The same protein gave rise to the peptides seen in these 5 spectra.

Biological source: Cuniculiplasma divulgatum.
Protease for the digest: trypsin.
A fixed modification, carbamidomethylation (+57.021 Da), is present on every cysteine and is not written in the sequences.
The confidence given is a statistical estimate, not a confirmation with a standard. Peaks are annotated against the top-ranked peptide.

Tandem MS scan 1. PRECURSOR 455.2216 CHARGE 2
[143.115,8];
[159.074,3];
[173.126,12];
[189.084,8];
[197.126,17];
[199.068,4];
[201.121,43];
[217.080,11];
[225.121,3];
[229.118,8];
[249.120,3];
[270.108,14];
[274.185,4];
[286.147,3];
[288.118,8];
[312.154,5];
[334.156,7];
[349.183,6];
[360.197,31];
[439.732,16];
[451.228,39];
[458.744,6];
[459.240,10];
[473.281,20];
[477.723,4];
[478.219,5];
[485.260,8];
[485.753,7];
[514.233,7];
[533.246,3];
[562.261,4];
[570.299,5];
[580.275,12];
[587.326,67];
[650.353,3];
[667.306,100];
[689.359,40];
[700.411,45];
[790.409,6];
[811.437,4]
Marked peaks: 451.228 (y3), 580.275 (y4), 667.306 (y5), 334.156 (y5^2), 286.147 (y2-H2O), 562.261 (y4-H2O), 225.121 (b2-H2O), 312.154 (b3-H2O)
Candidate peptides:
#1 EISEFER, probable, 90%

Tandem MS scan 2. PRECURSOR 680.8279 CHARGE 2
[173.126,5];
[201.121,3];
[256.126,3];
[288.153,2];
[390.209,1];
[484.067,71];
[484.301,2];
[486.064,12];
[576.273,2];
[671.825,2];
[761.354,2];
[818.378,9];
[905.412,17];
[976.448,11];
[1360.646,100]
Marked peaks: 390.209 (y3), 576.273 (y5), 761.354 (y7), 818.378 (y8), 905.412 (y9), 976.448 (y10), 201.121 (b2), 288.153 (b3), 173.126 (a2), 671.825 (precursor-H2O^2), 1360.646 (precursor)
Candidate peptides:
#1 SISPASGGQGESQR, confident, 99%

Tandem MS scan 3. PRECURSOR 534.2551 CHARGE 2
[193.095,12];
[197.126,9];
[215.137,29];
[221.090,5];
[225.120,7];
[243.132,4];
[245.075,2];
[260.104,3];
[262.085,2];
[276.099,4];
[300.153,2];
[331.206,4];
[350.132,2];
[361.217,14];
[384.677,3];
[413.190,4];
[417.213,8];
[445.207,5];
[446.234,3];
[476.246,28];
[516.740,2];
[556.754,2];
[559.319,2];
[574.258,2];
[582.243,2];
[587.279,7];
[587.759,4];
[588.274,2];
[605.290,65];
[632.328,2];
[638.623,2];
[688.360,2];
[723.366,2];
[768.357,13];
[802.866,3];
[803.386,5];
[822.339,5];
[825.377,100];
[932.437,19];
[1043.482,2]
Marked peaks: 361.217 (y3), 476.246 (y4), 605.290 (y5), 768.357 (y6), 384.677 (y6^2), 825.377 (y7), 413.190 (y7^2), 243.132 (b2), 300.153 (b3), 587.279 (y5-H2O), 225.120 (b2-H2O), 445.207 (b4-H2O), 574.258 (b5-H2O), 215.137 (a2), 193.095 (internal GY-CO), 221.090 (internal GY), 245.075 (internal ED), 350.132 (internal GYE)
Candidate peptides:
#1 ELGYEDSVR, confident, 99%

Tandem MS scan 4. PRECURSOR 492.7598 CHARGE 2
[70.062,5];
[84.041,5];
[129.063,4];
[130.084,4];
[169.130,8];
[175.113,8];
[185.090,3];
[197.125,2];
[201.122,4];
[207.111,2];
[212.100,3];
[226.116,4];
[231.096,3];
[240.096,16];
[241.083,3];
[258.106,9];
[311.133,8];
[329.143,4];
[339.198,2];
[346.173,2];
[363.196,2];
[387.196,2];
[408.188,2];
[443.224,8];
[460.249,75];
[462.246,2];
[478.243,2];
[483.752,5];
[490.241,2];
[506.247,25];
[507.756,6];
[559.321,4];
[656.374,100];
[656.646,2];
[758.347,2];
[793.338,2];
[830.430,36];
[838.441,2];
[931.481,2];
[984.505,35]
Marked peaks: 363.196 (y3), 460.249 (y4), 559.321 (y5), 656.374 (y6), 258.106 (b2), 329.143 (b3), 346.173 (y3-NH3), 443.224 (y4-NH3), 838.441 (y8-NH3), 240.096 (b2-H2O), 241.083 (b2-NH3), 311.133 (b3-H2O), 408.188 (b4-H2O), 483.752 (precursor-H2O^2), 984.505 (precursor), 197.125 (internal PV)
Candidate peptides:
#1 EQAPVPTSR, confident, 99%

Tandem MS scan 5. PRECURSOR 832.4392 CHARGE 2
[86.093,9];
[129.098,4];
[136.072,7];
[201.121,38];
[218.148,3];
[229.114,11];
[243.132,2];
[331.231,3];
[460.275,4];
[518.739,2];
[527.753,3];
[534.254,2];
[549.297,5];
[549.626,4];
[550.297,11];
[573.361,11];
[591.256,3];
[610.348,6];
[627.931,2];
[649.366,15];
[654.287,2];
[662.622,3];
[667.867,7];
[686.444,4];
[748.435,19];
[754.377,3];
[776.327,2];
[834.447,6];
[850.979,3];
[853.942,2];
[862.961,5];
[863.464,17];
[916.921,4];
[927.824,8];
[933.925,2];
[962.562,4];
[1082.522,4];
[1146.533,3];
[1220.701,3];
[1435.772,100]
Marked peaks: 218.148 (y2), 331.231 (y3), 460.275 (y4), 573.361 (y5), 686.444 (y6), 962.562 (y8), 610.348 (y10^2), 667.867 (y11^2), 1435.772 (y12), 229.114 (b2), 201.121 (a2), 243.132 (internal IE), 534.254 (internal EKEF)
Candidate peptides:
#1 DITDEKEFIIELAK, confident, 99%

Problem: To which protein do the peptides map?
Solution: Succinyl-diaminopimelate desuccinylase (CPM_0812, A0A1N5U5H6).

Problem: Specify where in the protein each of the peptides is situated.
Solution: DITDEKEFIIELAK (5-18), SISPASGGQGESQR (25-38), ELGYEDSVR (48-56), EISEFER (293-299), EQAPVPTSR (313-321).

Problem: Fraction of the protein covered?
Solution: 53/398 residues (13%).